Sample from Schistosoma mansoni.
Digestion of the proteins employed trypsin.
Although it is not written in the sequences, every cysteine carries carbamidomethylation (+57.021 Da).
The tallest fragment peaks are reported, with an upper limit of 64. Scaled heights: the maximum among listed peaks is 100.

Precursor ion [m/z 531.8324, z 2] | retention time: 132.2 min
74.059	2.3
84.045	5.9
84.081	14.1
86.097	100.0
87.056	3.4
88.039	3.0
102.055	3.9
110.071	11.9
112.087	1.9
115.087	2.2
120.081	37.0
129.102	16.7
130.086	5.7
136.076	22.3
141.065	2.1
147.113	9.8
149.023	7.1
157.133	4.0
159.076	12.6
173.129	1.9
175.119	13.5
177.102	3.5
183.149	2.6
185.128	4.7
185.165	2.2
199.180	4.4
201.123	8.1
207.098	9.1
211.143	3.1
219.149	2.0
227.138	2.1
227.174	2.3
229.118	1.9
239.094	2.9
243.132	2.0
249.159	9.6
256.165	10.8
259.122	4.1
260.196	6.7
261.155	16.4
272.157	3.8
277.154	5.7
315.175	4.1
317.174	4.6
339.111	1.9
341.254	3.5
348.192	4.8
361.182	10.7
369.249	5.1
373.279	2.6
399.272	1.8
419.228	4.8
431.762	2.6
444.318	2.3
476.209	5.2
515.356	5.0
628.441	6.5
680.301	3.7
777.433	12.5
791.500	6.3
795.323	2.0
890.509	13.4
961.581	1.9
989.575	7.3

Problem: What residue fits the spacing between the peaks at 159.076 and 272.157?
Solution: A residue mass of 113.084, that of leucine or isoleucine (L/I), matches the observed gap of 113.081.

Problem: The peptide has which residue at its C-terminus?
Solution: That is lysine (K).

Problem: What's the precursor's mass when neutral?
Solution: 1061.650 Da, which is the difference m/z − 1.00728 multiplied by 2.

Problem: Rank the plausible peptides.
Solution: SALYLAALIK [firm, 99%]

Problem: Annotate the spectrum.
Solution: 84.081 imm. K-NH3 | 86.097 imm. L/I | 129.102 y1-H2O | 130.086 y1-NH3 | 136.076 imm. Y | 141.065 b2-H2O | 147.113 y1 | 159.076 b2 | 256.165 internal-LAA | 260.196 y2 | 272.157 b3 | 348.192 internal-ALY | 369.249 internal-LAAL | 373.279 y3 | 419.228 internal-YLAA | 444.318 y4 | 515.356 y5 | 628.441 y6 | 791.500 y7